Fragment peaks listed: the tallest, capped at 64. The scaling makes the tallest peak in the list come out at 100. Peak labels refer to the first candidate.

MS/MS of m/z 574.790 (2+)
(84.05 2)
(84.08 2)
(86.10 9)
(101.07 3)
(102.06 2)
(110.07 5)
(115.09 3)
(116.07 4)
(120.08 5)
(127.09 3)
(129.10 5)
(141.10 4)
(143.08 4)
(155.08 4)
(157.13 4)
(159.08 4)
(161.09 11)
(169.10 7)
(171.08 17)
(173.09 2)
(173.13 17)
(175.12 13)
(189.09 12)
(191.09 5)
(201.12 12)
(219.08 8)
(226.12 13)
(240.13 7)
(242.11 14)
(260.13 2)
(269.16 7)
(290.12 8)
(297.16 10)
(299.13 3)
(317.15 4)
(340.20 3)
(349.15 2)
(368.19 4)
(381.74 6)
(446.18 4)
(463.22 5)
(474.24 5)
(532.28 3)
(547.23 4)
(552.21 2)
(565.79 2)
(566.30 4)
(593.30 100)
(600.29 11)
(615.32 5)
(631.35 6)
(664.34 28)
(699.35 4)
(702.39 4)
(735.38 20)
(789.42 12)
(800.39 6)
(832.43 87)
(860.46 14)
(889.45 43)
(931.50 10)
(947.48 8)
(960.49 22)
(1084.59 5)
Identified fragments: y1 175.12 | y5 593.30 | y6 664.34 | y7 735.38 | y7(2+) 368.19 | y8 832.43 | y9 889.45 | y10 960.49 | b2 189.09 | b3 260.13 | b4 317.15 | b2-18 171.08 | b3-18 242.11 | b4-18 299.13 | a2 161.09 | parent-18(2+) 565.79 | int(AA-28) 115.09 | int(GP-28) 127.09 | int(PA-28) 141.10 | int(AA) 143.08 | int(GP) 155.08 | int(SA) 159.08 | int(PA) 169.10 | int(AGP) 226.12 | int(PAA) 240.13 | int(AGPA) 297.16
ID: TSAGPAAPGTYR, probability 99%
Calculated mass: 1147.5622 Da
Intensity explained: 66%
Bond coverage: 7 of 11
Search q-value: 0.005
Species: Homo sapiens
Precursor neutral mass: 1147.565 Da
Residues whose order the peaks leave open: T1-S2, P8-Y11

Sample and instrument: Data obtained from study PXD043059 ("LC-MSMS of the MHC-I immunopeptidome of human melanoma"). The sample analysed here came from Homo sapiens. Sample details: extract: MHC class I immunoprecipitated peptides. These peptides were analyzed without prior protease digestion. Data acquired on orbitrap.